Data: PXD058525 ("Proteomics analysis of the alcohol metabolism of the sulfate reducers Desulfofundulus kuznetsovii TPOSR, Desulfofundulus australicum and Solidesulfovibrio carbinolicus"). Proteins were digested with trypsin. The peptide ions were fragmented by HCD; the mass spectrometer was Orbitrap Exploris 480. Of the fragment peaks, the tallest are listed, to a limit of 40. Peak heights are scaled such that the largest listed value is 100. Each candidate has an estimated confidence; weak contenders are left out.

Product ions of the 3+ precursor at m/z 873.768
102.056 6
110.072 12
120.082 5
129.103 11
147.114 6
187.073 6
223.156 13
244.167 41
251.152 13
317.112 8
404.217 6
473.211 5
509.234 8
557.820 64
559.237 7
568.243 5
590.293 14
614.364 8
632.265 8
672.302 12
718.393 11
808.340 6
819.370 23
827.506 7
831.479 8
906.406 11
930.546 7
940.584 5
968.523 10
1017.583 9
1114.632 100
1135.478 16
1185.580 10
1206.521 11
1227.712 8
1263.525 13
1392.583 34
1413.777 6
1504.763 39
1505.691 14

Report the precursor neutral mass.
2618.282 Da, i.e. (m/z − 1.00728) × 3.

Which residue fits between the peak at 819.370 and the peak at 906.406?
The gap is 87.036, which matches serine (S), residue mass 87.032.

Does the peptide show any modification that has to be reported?
No reportable modification.

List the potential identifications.
HIEEYFSGGDAGEIPSVLKWGAEK
Match probability: 99%

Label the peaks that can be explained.
102.06 imm E, 110.07 imm H, 120.08 imm F, 129.10 y(1)-H2O, 147.11 y(1), 187.07 int DA, 223.16 a(2), 251.15 b(2), 317.11 int SGGD, 404.22 y(4), 473.21 b(8)-H2O++, 509.23 b(4), 557.82 y(10)++, 559.24 b(10)-H2O++, 568.24 b(10)++, 590.29 y(5), 614.36 y(11)++, 632.27 b(12)++, 672.30 b(5), 718.39 y(6), 819.37 b(6), 831.48 y(7), 906.41 b(7), 930.55 y(8), 1017.58 y(9), 1114.63 y(10), 1135.48 b(10), 1206.52 b(11), 1227.71 y(11), 1263.53 b(12), 1392.58 b(13), 1413.78 y(13)

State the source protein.
L-glutamate gamma-semialdehyde dehydrogenase (C3Y92_01280, A0A4V0YQD7, Solidesulfovibrio carbinolicus), residues 70 to 93.

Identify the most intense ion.
m/z 1114.632: y(10), the last 10 residues (PSVLKWGAEK), charge 1+.

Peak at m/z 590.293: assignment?
m/z 590.293 = y(5); the last 5 residues (WGAEK), charge 1+.